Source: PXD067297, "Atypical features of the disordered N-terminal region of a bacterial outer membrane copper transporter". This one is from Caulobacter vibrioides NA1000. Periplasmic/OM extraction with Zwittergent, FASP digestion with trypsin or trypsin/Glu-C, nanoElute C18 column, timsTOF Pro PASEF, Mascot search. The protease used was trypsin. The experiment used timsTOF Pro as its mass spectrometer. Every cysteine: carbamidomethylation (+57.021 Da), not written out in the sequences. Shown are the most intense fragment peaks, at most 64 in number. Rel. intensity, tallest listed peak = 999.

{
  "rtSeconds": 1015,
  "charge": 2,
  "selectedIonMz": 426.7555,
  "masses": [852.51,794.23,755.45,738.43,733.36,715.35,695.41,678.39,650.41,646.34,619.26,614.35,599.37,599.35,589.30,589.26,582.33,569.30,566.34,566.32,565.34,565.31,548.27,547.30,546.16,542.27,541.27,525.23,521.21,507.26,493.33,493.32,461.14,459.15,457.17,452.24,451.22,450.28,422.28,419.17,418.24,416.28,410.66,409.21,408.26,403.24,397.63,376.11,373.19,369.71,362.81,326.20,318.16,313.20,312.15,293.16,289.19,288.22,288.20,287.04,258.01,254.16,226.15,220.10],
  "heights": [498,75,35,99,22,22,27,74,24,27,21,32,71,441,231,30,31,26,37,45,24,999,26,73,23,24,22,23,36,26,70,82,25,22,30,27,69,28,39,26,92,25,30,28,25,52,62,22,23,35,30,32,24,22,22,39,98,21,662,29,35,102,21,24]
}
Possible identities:
1) PRPVDIR 95%
Mods: none; Elemental formula: C37H65N13O10; Calculated mass: 851.4977 Da; Precursor mass error: -1.5 ppm; Explained intensity: 53%; Organism: Caulobacter vibrioides; Order not fixed by the main ion series: P3-V4
Annotation:
254.16  b2+
288.20  y2+
312.15  PVD internal
369.71  y6-NH3++
418.24  prec-NH3++
422.28  a4+
450.28  b4+
547.30  b5-H2O+
548.27  b5-NH3+
565.31  b5+
599.35  y5+
678.39  b6+
738.43  y6-NH3+
755.45  y6+